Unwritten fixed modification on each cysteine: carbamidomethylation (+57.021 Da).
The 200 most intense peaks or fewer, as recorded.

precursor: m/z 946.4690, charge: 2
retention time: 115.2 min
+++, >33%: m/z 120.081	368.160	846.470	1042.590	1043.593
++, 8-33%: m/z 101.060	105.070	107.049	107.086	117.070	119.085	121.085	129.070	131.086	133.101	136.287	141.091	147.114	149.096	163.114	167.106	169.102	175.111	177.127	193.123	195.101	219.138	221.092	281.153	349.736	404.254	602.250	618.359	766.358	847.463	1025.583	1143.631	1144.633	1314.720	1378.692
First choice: YGFFSM[+15.9949]TPVGATNVGSIK
P(correct): 90%
Elemental formula: C86H130N20O26S | Monoisotopic mass: 1890.9186 Da | Precursor error: +2.6 ppm | Matched intensity: 56% | Backbone bonds with an ion: 8 of 17 | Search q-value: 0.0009 | Source protein: Phosphatidylserine decarboxylase proenzyme 1, mitochondrial (PSD1, P39006) | Protein positions: 394-411 | Protein's organism: Saccharomyces cerevisiae | Order taken from the database: Y1-G2, F4-S5, P8-V9, G10-V14, G15-I17
Fragment ions: 120.081 [imm. F], 121.085 [imm. F iso1], 147.114 [y1], 221.092 [b2], 368.160 [b3], 404.254 [y4], 602.250 [b5], 846.470 [y9], 1025.583 [y11-17], 1042.590 [y11], 1043.593 [y11 iso1], 1143.631 [y12], 1144.633 [y12 iso1]

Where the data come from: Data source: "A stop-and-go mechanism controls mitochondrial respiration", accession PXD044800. In terms of species, the sample is from Saccharomyces cerevisiae. Recorded for this sample: material: mitochondria. Proteolysis was carried out with trypsin. Spectra from Orbitrap Exploris 480.